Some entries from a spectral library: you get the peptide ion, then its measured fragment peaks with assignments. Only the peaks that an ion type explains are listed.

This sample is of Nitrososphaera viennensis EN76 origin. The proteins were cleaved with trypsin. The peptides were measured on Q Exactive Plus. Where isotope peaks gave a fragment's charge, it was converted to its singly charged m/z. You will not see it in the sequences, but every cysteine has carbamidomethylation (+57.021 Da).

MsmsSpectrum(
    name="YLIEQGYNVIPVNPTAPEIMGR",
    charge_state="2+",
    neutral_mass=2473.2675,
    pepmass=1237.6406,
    mz=np.array([232.141, 249.159, 277.155, 519.281, 702.361, 773.402, 964.451, 971.496, 1063.515, 1080.539, 1085.540, 1193.630, 1264.638, 1281.662, 1394.742, 1493.810, 1607.863, 1770.910, 1827.947]),
    abundance=np.array([1, 3, 4, 1, 16, 4, 1, 16, 2, 11, 6, 1, 1, 100, 19, 3, 7, 1, 7]),
    ann=["y2", "a2", "b2", "b4", "y6", "y7", "b8-NH3", "y9", "b9-NH3", "b9", "y10", "b10", "y12-NH3", "y12", "y13", "y14", "y15", "y16", "y17"]
)
Probability: 0.99

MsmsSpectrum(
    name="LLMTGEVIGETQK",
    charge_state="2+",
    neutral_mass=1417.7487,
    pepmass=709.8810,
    mz=np.array([104.053, 129.102, 147.113, 199.180, 205.100, 217.138, 227.175, 233.095, 245.131, 258.145, 275.172, 286.140, 288.119, 358.216, 376.219, 387.188, 419.158, 459.264, 505.260, 562.283, 675.366, 774.433, 903.478, 960.501, 1061.545, 1192.585]),
    abundance=np.array([21, 7, 11, 100, 13, 3, 94, 16, 4, 2, 7, 3, 8, 7, 17, 4, 3, 3, 3, 43, 25, 23, 7, 40, 54, 39]),
    ann=["immonium M", "y1-H2O", "y1", "a2", "int MT-CO", "int LM-CO", "b2", "int MT", "int LM", "y2-NH3", "y2", "int GEV", "int TGE", "b3", "y3", "int TGEV", "int MTGE", "b4", "y4", "y5", "y6", "y7", "y8", "y9", "y10", "y11"]
)
Probability: 0.99

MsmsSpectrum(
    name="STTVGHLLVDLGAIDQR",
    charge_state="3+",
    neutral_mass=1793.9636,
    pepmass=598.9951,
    mz=np.array([161.092, 171.076, 175.119, 189.087, 195.087, 201.123, 229.118, 244.092, 272.124, 303.177, 308.172, 395.202, 401.179, 418.204, 531.288, 583.285, 602.328, 659.347, 668.371, 696.367, 772.432, 781.457, 809.452, 887.458, 908.514, 986.529, 1023.547, 1099.602, 1212.688]),
    abundance=np.array([15, 3, 8, 15, 4, 14, 6, 2, 10, 99, 6, 3, 2, 28, 31, 8, 25, 100, 3, 15, 22, 3, 16, 20, 9, 10, 48, 8, 2]),
    ann=["a2", "b2-H2O", "y1", "b2", "int GH", "int TV", "int DL", "int DQ", "b3-H2O", "y2", "int GHL", "int TVGH", "y3-NH3", "y3", "y4", "b6", "y5", "y6", "a7", "b7", "y7", "a8", "b8", "y8", "b9", "y9", "b10", "y10", "y11"]
)
Probability: 0.99